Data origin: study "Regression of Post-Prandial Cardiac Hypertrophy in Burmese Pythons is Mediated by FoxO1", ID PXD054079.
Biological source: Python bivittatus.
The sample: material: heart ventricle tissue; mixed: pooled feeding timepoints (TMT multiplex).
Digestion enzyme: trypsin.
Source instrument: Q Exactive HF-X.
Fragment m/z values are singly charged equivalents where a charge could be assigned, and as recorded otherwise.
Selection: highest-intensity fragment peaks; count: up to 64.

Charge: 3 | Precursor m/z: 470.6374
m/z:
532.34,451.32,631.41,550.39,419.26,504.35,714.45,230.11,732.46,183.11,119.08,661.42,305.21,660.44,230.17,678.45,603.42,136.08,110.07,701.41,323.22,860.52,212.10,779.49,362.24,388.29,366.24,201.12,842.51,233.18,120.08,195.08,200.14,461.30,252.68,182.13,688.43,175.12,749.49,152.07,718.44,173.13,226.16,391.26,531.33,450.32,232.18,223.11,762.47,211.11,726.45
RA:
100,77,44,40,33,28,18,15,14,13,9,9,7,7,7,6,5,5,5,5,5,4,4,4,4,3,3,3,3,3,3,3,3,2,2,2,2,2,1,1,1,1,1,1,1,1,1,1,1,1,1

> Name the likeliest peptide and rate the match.
[TMTpro]-GGIVTQVK[TMTpro] (confidence 99%)

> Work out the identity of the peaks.
532.34 = b3, 451.32 = y1, 631.41 = b4, 550.39 = y2, 419.26 = b2, 504.35 = a3, 714.45 = b5-H2O, 230.11 = int. TQ, 732.46 = b5, 183.11 = int. VT-H2O, 661.42 = y3-NH3, 305.21 = tag ion, 660.44 = y3-H2O, 678.45 = y3, 603.42 = a4, 860.52 = b6, 212.10 = int. TQ-H2O, 779.49 = y4, 362.24 = b1, 201.12 = int. VT, 842.51 = b6-H2O, 173.13 = int. VT-CO, 226.16 = y1 2+, 391.26 = a2, 762.47 = y4-NH3

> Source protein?
E1 ubiquitin-activating enzyme (UBA1, A0A9F5IFX0), residues 289 to 296.

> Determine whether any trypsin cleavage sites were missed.
The peptide contains none.

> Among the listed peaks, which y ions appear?
y1, y2, y3 and y4.